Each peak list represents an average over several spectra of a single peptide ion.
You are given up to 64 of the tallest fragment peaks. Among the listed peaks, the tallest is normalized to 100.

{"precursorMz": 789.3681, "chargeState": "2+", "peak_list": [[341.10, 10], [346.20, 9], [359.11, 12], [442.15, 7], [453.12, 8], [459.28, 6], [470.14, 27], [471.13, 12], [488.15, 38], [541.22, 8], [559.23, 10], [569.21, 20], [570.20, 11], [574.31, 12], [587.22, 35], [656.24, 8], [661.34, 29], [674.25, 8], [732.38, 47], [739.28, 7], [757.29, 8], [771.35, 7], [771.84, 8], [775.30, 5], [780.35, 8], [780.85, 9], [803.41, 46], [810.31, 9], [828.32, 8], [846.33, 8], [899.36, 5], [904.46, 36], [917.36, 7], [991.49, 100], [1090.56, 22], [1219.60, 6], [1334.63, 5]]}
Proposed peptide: ENDEVSTAASDLAQK, probability 99%
PTMs: none
Molecular formula: C63H104N18O29
Monoisotopic mass: 1576.7217 Da
Matched intensity: 91%
Order not fixed by the main ion series: E1-N2, A13-K15
Explained peaks:
y3: 346.20
y4: 459.28
y5: 574.31
y6: 661.34
y7: 732.38
y8: 803.41
y9: 904.46
y10: 991.49
y11: 1090.56
y12: 1219.60
y13: 1334.63
b3: 359.11
b4: 488.15
b5: 587.22
b6: 674.25
b7: 775.30
b8: 846.33
b9: 917.36
b3-H2O: 341.10
b4-H2O: 470.14
b4-NH3: 471.13
b5-H2O: 569.21
b5-NH3: 570.20
b6-H2O: 656.24
b7-H2O: 757.29
b8-H2O: 828.32
b9-H2O: 899.36
a5: 559.23
p-H2O^2+: 780.35
p-NH3^2+: 780.85

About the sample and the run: Sample from Zea mays. Ions fragmented via CID.